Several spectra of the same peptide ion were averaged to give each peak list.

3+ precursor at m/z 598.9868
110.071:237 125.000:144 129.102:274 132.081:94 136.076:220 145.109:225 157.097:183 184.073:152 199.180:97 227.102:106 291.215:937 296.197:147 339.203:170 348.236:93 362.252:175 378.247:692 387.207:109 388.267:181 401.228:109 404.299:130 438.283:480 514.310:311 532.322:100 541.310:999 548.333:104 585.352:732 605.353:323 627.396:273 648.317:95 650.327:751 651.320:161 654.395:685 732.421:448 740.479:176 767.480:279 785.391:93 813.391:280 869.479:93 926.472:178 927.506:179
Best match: [iTRAQ4plex]-NIYDYLHFFFK[iTRAQ4plex]
Match confidence: very strong
Calculated monoisotopic mass: 1793.9385 Da; Share of listed intensity explained: 43%; Cleavages seen: 7 of 10
Fragment matches:
m/z 291.215: y(1)
m/z 650.327: b(4)
m/z 585.352: y(3)
m/z 438.283: y(2)
m/z 732.421: y(4)
m/z 813.391: b(5)
m/z 110.071: imm. H
m/z 145.109: intact tag
m/z 136.076: imm. Y
m/z 926.472: b(6)
m/z 651.320: b(4) isotope
m/z 785.391: a(5)
m/z 869.479: y(5)

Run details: The sample originates from Plasmodium falciparum. Fragmentation technique: HCD.